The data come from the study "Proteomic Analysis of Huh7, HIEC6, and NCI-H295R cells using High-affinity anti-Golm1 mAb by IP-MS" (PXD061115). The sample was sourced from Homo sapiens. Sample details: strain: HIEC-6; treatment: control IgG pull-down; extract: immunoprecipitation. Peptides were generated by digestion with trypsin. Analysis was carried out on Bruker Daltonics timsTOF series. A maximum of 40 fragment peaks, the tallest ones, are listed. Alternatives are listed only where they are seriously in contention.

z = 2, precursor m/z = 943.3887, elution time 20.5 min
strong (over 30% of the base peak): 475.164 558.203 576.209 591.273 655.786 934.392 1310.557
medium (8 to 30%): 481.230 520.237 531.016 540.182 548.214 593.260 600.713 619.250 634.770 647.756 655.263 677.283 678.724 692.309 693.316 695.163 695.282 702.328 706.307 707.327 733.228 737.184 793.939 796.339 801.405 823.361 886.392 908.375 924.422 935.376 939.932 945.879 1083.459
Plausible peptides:
* (+42.01)-ESSETPDQFMTADETR	40%
Ions assigned:
475.164: b4
520.237: y4
548.214: a5
558.203: b5-H2O
576.209: b5
591.273: y5
619.250: internal PDQFM
655.263: b6-H2O
655.786: y11^2+
692.309: y6
706.307: y12^2+
823.361: y7
934.392: precursor-H2O^2+
1310.557: y11